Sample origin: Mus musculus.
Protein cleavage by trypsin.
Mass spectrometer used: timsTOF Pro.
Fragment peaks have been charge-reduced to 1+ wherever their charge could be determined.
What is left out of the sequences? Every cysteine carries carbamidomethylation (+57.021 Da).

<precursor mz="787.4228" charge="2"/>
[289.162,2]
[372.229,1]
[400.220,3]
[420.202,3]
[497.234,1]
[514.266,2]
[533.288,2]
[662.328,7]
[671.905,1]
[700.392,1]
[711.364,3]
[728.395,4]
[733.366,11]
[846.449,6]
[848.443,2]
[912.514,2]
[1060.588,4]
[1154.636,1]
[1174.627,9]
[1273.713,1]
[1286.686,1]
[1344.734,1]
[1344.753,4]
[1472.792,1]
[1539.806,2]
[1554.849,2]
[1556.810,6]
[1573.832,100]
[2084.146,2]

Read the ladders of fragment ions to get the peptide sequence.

Taking the precursor at m/z 787.4228 with its charge of 2+, we get a neutral mass of 1572.831 Da.

Take water plus a proton (19.018) as the start and read the y series from the C-terminus:
y2 289.162: +270.144 = a mass that would fit N + R
y3 420.202: +131.040 = M
y4 533.288: +113.086 = L/I
y5 662.328: +129.040 = E
y6 733.366: +71.038 = A
y7 846.449: +113.083 = L/I
y 1060.588: +214.139 = a mass that would fit L/I + T
y 1174.627: +114.039 = N
y 1344.734: +170.107 = a mass that would fit A + V, or G + L/I
y 1472.792: +128.058 = Q
The last y ion falls 101.05 short of MH+, which corresponds to T

b series read N-terminus first; origin at a proton (1.007):
b 400.220: +399.213 = an unread stretch
b 514.266: +114.046 = N
b 728.395: +214.129 = a mass that would fit L/I + T
b 912.514: +184.119 = a mass that would fit A + L/I
b 1154.636: +242.122 = a mass that would fit E + L/I, or K + N
(MH+ - H2O) less the final b ion: 401.19 = an unread stretch

Result: TQ(170.107 Da)N(214.129 Da)LAELM(270.144 Da), incomplete where a mass is shown. Read L as L or I.

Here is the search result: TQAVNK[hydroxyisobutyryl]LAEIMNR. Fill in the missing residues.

Gap 170.107 -> AV (170.106)
Gap 214.129 -> K[hydroxyisobutyryl] (214.132)
Gap 270.144 -> NR (270.144)
Whole peptide: calculated 1572.829 Da, measured 1572.831.

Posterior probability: 0.90
Annotation:
289.162 → y2
400.220 → b4
420.202 → y3
497.234 → b5-NH3
514.266 → b5
533.288 → y4
662.328 → y5
711.364 → b6-NH3
728.395 → b6
733.366 → y6
846.449 → y7
912.514 → b8
1060.588 → y8
1154.636 → b10
1174.627 → y9
1344.734 → y11
1472.792 → y12
1573.832 → precursor